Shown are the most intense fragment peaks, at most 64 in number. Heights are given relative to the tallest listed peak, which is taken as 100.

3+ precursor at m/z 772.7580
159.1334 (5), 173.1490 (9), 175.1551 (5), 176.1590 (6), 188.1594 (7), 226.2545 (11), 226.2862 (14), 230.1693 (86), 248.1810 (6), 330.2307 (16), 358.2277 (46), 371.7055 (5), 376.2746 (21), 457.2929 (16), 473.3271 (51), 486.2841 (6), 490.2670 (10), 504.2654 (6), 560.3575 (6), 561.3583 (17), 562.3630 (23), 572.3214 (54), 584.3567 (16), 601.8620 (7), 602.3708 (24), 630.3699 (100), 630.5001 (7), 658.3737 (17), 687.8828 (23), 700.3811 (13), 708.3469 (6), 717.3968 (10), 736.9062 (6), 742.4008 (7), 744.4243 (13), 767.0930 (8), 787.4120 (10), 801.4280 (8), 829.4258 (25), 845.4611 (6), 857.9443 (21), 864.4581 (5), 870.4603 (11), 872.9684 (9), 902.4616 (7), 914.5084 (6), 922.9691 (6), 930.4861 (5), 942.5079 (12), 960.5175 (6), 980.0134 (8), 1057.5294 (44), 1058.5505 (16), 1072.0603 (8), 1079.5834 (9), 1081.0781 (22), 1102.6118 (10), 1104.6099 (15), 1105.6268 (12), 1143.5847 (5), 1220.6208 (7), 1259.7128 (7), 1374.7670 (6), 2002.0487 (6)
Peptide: [TMT6plex]-QVDQELN[Deamidated]GK[TMT6plex]QDEPK[TMT6plex]
Estimated confidence: 0.99
Elemental formula: C91[13C]12H169N22[15N]3O34
Calculated monoisotopic mass: 2315.2577 Da
Mass error: -2.4 ppm
Matched intensity: 69%
Cleavages seen: 13 of 13
Protein match: BCL2/adenovirus E1B 19 kDa protein-interacting protein 2 (BNIP2, Q12982)
Organism: Homo sapiens
Observed mass: 2315.252 Da
Residues whose order the peaks leave open: none
Assignments: 376.2746 is y(1) | 473.3271 is y(2) | 602.3708 is y(3) | 717.3968 is y(4) | 845.4611 is y(5) | 601.8620 is y(6)^2 | 1259.7128 is y(7) | 630.3699 is y(7)^2 | 1374.7670 is y(8) | 687.8828 is y(8)^2 | 744.4243 is y(9)^2 | 872.9684 is y(11)^2 | 930.4861 is y(12)^2 | 980.0134 is y(13)^2 | 358.2277 is b(1) | 457.2929 is b(2) | 572.3214 is b(3) | 700.3811 is b(4) | 829.4258 is b(5) | 942.5079 is b(6) | 1057.5294 is b(7) | 857.9443 is b(11)^2 | 584.3567 is y(3)-H2O | 864.4581 is y(11)-NH3^2 | 330.2307 is a(1) | 801.4280 is a(5) | 914.5084 is a(6) | 767.0930 is p-NH3^3 | 658.3737 is int. N[Deamidated]GK[TMT6plex]Q | 230.1693 is whole tag

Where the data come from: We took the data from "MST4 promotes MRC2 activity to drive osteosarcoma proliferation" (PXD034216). The sample was prepared from Homo sapiens. Experimental condition: strain: SaOS-2; material: osteosarcoma cells; tmt mix: MST4 overexpression and empty vector control, three replicates each. Digestion protease: trypsin. The fragmentation method was HCD, and the measurements were made on Orbitrap Fusion.